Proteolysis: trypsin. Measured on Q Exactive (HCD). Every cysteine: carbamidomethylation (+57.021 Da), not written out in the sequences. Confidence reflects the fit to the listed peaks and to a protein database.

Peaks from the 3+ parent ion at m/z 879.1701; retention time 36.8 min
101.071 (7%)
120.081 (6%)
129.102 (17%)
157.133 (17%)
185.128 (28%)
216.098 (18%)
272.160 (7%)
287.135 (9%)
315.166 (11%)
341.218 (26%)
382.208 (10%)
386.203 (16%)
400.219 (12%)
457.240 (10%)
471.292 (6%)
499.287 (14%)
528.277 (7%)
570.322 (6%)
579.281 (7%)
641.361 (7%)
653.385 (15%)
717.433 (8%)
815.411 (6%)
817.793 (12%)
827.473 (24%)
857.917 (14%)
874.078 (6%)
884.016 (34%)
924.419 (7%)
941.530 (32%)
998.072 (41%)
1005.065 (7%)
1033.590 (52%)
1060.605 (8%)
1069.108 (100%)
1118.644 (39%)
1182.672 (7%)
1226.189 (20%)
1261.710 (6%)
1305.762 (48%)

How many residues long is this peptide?
Peptide length = 25 residues.

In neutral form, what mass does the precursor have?
The m/z less the proton mass (1.00728), all multiplied by 3, is 2634.488 Da.

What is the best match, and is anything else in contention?
IASQVAALDLGYKPGVEAIRKNPPK
ID confidence: almost certain, 99%

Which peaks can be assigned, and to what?
101.071 → Q immonium
129.102 → y1-H2O
157.133 → a2
185.128 → b2
216.098 → internal SQ
272.160 → b3
287.135 → internal ASQ
315.166 → internal SQV
341.218 → y3
382.208 → b4-H2O
386.203 → internal ASQV
400.219 → b4
471.292 → a5
499.287 → b5
570.322 → b6
641.361 → b7
653.385 → y12++
717.433 → y13++
817.793 → y23+++
827.473 → y15++
884.016 → y16++
941.530 → y17++
998.072 → y18++
1033.590 → y19++
1060.605 → y20-NH3++
1069.108 → y20++
1118.644 → y21++
1182.672 → y22++
1226.189 → y23++
1261.710 → y24++
1305.762 → y12